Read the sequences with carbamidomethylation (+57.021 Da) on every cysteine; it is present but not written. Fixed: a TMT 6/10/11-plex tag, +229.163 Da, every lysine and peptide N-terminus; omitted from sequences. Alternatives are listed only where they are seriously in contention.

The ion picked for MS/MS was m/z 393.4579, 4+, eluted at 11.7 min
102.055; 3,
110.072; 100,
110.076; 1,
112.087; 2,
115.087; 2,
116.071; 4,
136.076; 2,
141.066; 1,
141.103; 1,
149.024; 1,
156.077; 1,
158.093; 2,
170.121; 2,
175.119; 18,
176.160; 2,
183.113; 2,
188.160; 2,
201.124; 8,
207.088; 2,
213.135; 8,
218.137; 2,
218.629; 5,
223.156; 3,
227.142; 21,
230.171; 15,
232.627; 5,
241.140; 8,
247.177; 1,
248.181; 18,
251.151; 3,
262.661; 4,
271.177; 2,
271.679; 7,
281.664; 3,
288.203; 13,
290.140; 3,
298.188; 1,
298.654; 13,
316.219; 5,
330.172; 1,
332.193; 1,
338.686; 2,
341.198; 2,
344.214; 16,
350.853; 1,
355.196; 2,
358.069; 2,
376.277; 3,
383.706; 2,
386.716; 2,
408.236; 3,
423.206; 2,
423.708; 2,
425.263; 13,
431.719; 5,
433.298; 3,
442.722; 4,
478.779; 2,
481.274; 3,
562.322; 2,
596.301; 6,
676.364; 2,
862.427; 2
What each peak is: 175.12 is y1 +R, 288.20 is y2 +L, 425.26 is y3 +H, 213.14 is y3²⁺, 562.32 is y4 +H, 281.66 is y4²⁺, 676.36 is y5 +N, 338.69 is y5²⁺, 862.43 is y7 +GE, 431.72 is y7²⁺, 344.21 is b1 +N, 481.27 is b2 +H, 241.14 is b2²⁺, 596.30 is b3 +D, 298.65 is b3²⁺, 355.20 is b4²⁺ +L, 383.71 is b5²⁺ +G, 158.09 is y1-NH3, 271.18 is y2-NH3, 408.24 is y3-NH3, 330.17 is y5-NH3²⁺, 423.21 is y7-NH3²⁺, 232.63 is b2-NH3²⁺, 290.14 is b3-NH3²⁺, 316.22 is a1, 223.16 is internal-HL-CO, 251.15 is internal-HL, 102.06 is imm(E), 110.07 is imm(H), 112.09 is imm(R-NH3), 230.17 is whole tag, 423.71 is y7-NH3²⁺ iso1
Ranking:
1. NHDLGENHHLR, probability 0.99
Modified residues: only the fixed ones; Chemical formula: C63[13C]4H104N23[15N]O20; Precursor error: +3.9 ppm; Matched intensity: 71%; Backbone bonds with an ion: 10 of 10; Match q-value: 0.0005; From protein: Polypyrimidine tract-binding protein 1 (PTBP1, I3IWZ7); Organism: Oreochromis niloticus; Cleavage: one end was not made by the enzyme; Stretches of unproven order: none

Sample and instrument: Organism: Oreochromis niloticus niloticus. Recorded for this sample: fraction: 5. Peptides were produced with trypsin as the protease. How were the spectra acquired? On Q Exactive, using HCD.